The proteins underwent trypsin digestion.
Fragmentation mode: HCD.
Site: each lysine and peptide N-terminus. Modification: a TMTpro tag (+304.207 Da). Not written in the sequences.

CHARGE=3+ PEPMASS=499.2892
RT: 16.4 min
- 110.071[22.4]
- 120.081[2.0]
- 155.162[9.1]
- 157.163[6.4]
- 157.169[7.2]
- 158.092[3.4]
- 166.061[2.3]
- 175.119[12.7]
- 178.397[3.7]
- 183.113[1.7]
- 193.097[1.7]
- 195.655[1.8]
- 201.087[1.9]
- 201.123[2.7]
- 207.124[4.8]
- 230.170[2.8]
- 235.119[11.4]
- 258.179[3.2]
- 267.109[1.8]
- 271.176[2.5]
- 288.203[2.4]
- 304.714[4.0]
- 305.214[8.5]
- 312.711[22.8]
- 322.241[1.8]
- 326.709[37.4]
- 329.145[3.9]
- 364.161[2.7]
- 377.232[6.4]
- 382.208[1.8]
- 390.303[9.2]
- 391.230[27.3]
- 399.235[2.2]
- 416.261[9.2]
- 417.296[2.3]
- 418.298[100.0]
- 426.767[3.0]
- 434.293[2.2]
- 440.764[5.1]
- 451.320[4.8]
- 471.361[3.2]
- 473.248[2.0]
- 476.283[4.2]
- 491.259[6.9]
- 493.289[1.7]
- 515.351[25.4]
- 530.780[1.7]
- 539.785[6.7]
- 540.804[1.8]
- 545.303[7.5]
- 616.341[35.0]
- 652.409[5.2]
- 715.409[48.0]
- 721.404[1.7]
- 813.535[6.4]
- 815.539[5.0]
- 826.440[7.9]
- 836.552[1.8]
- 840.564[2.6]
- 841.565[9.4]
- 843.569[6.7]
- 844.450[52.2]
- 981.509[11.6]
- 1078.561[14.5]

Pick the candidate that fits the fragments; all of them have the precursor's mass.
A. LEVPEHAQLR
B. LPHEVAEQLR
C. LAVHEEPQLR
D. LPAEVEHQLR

Which one? B, LPHEVAEQLR.

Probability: 0.99
Annotation:
110.071 imm(H)
158.092 y1-NH3
175.119 y1
201.087 internal AE
207.124 internal PH-CO
235.119 internal PH
267.109 internal HE
271.176 y2-NH3
288.203 y2
305.214 intact tag
326.709 b3²⁺
329.145 internal AEQ
364.161 internal PHE
390.303 a1
391.230 b4²⁺
399.235 y3-NH3
416.261 y3
418.298 b1
440.764 b5²⁺
476.283 b6²⁺
491.259 y8²⁺
493.289 prec-H2O³⁺
515.351 b2
530.780 y9-H2O²⁺
539.785 y9²⁺
540.804 b7²⁺
545.303 y4
616.341 y5
652.409 b3
715.409 y6
826.440 y7-H2O
844.450 y7
981.509 y8
1078.561 y9